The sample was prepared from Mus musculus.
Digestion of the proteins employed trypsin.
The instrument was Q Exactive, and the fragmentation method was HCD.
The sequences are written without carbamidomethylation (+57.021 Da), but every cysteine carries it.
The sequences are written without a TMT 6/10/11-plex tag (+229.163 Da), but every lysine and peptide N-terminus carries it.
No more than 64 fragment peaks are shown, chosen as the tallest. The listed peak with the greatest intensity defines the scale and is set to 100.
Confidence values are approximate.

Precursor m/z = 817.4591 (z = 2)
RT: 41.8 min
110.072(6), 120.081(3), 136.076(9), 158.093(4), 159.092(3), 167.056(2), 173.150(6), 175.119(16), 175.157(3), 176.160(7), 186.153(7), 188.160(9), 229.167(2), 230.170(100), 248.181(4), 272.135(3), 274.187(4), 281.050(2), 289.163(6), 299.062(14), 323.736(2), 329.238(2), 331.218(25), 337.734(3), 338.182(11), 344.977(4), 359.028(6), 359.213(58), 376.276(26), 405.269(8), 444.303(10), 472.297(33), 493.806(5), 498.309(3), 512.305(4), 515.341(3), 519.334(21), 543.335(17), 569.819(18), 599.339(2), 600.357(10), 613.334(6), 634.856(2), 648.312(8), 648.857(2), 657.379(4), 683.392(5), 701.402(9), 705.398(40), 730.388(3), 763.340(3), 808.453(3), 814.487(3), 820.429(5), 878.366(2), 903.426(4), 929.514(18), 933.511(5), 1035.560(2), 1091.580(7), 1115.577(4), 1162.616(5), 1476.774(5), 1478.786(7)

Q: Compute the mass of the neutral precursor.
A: From (m/z − 1.00728) × 2 we get 1632.904 Da.

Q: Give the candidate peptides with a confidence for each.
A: ELAGTLDGEE[Methyl]K (prob. 90%)

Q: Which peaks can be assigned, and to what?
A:
230.170,cleaved tag
359.213,b1
705.398,y4
472.297,b2
376.276,y1
331.218,a1
519.334,y2
929.514,b7
543.335,b3
444.303,a2
600.357,b4
701.402,b5
1091.580,y8
820.429,y5
683.392,b5-H2O
1162.616,y9
933.511,y6
1115.577,b9
515.341,a3
814.487,b6
808.453,precursor-H2O(2+)

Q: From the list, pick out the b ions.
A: b1, b2, b3, b4, b5, b6, b7 and b9.

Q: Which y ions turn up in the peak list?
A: y1, y2, y4, y5, y6, y8 and y9.